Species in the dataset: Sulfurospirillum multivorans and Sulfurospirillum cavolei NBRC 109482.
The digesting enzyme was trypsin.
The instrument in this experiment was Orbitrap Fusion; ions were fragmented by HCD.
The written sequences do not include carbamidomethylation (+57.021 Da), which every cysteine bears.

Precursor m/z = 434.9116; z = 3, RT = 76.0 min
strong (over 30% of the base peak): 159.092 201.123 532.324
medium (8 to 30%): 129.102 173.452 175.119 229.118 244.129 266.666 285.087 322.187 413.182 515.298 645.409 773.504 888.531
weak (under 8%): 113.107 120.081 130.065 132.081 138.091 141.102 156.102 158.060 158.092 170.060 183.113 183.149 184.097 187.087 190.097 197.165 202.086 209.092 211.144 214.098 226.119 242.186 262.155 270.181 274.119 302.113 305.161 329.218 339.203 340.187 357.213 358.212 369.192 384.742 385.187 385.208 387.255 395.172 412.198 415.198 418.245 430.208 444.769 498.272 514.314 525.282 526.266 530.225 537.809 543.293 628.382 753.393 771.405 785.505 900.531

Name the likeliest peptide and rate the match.
  DLWDKLPIFR	high

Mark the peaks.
{"175.12": "y1", "322.19": "y2", "532.32": "y4", "266.67": "y4^2", "645.41": "y5", "773.50": "y6", "387.26": "y6^2", "888.53": "y7", "444.77": "y7^2", "537.81": "y8^2", "229.12": "b2", "415.20": "b3", "530.23": "b4", "771.41": "b6", "158.09": "y1-NH3", "305.16": "y2-NH3", "418.25": "y3-NH3", "514.31": "y4-H2O", "515.30": "y4-NH3", "628.38": "y5-NH3", "753.39": "b6-H2O", "201.12": "a2", "183.15": "int. LP-CO", "211.14": "int. LP", "242.19": "int. KL", "244.13": "int. DK", "274.12": "int. WD-CO", "302.11": "int. WD", "357.21": "int. DKL", "358.21": "int. PIF", "430.21": "int. WDK", "543.29": "int. LWDK", "120.08": "F immonium", "159.09": "W immonium"}

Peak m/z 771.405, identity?
That peak, m/z 771.405, is b6: the first 6 residues (DLWDKL), charge 1+.

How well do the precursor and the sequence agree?
A theoretical m/z of 434.9117 puts the error at -0.2 ppm.